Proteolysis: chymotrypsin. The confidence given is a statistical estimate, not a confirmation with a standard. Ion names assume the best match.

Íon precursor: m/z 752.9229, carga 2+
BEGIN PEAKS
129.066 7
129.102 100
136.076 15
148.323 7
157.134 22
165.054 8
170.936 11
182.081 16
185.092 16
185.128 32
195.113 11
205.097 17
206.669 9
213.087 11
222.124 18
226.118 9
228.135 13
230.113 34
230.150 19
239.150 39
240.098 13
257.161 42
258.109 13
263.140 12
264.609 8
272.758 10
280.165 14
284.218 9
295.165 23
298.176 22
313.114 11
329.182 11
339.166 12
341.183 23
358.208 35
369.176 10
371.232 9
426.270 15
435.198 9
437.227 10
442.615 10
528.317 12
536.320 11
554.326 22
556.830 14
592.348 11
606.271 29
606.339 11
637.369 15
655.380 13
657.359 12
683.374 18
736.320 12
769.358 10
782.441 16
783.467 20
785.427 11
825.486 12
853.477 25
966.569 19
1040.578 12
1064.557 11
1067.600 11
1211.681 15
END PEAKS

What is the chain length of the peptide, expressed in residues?
It has 13 residues.

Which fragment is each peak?
Imm-Y 136.076, y1 182.081, b2-18 239.150, b2 257.161, int(TPV-18) 280.165, y2 295.165, int(TPV) 298.176, b3-17 341.183, b3 358.208, int(PVTK) 426.270, b5-18 536.320, b5 554.326, b6-18 637.369, b6 655.380, int(PVTKEQ) 683.374, b7 783.467, b9 1040.578

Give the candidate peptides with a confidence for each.
KQTPVTKEQVALY, probability 99%

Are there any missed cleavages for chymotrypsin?
1 missed: after L12.

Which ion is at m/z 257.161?
The ion b2 gives the peak at m/z 257.161; it corresponds to the first 2 residues (KQ), charge 1+.

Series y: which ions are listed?
y1 and y2.

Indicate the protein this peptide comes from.
Putative rRNA methyltransferase (CELE_H06I04.3, Q9N5N9), residues 679 to 691.